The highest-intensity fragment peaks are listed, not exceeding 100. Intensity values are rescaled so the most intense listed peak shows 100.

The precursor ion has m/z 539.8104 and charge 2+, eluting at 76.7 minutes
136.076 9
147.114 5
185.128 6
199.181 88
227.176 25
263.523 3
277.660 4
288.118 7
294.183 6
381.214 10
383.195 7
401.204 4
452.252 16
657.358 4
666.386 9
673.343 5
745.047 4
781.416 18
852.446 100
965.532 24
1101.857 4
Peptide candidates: {"IIADTIASFK": "confident, 99%"}
Mods: none | Calculated mass: 1077.6070 Da | Share of listed intensity explained: 88% | Bonds covered: 8 of 9 | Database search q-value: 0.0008 | Protein's organism: Hypsibius exemplaris
Matched peaks: 147.11 = y1, 294.18 = y2, 381.21 = y3, 452.25 = y4, 666.39 = y6, 781.42 = y7, 852.45 = y8, 965.53 = y9, 227.18 = b2, 199.18 = a2, 185.13 = int(IA), 288.12 = int(ADT), 401.20 = int(IADT)

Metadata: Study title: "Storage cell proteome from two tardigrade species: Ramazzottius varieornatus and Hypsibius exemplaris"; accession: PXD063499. Species listed for the study: Ramazzottius varieornatus and Hypsibius exemplaris. Sample conditions: material: storage cells; treatment: starved 48 h. Protease used: trypsin. Setup: Orbitrap Exploris 480, HCD.